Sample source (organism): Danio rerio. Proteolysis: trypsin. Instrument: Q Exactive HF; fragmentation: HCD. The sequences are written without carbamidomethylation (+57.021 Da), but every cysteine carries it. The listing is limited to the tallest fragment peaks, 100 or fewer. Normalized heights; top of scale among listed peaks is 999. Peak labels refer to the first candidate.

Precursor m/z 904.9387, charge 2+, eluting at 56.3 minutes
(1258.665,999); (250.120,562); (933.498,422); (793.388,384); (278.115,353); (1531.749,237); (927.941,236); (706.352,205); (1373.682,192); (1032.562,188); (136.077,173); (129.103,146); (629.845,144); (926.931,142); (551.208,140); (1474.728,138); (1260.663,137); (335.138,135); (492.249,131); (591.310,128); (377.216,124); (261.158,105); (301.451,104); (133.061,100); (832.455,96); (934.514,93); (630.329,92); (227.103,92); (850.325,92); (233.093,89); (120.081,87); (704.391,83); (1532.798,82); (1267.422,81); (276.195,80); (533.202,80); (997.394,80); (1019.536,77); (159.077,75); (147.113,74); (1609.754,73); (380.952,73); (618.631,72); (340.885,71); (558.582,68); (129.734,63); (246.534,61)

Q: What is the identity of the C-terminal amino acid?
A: Arginine, R.

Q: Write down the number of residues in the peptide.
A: The peptide has 16 residues.

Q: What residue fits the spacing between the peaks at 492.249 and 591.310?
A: Subtraction gives 99.061, which matches the residue mass of valine (V) (99.068).

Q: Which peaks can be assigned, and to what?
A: 377.216 y3 +TTR; 492.249 y4 +D; 591.310 y5 +V; 704.391 y6 +L; 832.455 y7 +Q; 933.498 y8 +T; 1032.562 y9 +V; 1258.665 y11 +PE; 629.845 y11++; 1373.682 y12 +D; 1474.728 y13 +T; 1531.749 y14 +G; 278.115 b2 +NY; 335.138 b3 +G; 551.208 b5 +TD; 533.202 b5-H2O; 250.120 a2; 159.077 internal GT; 227.103 internal PE; 136.077 immonium Y

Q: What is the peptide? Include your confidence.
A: NYGTDPEVTQLVDTTR [confident, 99%]

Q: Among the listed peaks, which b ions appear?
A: b2, b3 and b5.